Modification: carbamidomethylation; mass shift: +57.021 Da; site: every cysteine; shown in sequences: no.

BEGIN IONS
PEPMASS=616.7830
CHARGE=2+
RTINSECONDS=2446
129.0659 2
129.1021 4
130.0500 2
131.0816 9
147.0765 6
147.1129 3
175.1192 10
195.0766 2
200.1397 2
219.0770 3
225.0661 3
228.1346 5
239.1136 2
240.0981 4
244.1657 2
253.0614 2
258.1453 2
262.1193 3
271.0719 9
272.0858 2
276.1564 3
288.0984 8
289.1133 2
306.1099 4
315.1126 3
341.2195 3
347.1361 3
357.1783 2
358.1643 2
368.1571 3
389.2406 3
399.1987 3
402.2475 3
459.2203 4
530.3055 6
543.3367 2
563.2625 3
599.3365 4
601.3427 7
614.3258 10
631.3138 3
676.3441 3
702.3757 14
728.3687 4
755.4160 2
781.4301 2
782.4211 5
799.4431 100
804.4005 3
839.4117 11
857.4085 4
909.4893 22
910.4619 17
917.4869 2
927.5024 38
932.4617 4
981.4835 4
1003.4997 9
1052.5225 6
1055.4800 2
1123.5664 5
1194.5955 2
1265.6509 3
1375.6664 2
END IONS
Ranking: {"IDM[+15.9949]ENPVQDR": "90%"}
Precursor mass error: +0.9 ppm; Bonds covered: 4 of 9; Stretches of unproven order: I1-M3, P6-D9
Matched peaks: y1 at 175.1192 | y5 at 614.3258 | y6 at 728.3687 | y7-H2O at 839.4117 | y7 at 857.4085 | y9-CH4SO at 1055.4800

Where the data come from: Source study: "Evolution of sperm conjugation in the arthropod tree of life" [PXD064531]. Experimental condition: organism: Cuerna striata; material: spermatostyles (pooled from several males); extract: SDS-PAGE gel slice, in-gel tryptic digest; fraction: gel slice 2. The protease used was trypsin. The experiment used Orbitrap Fusion Lumos as its mass spectrometer.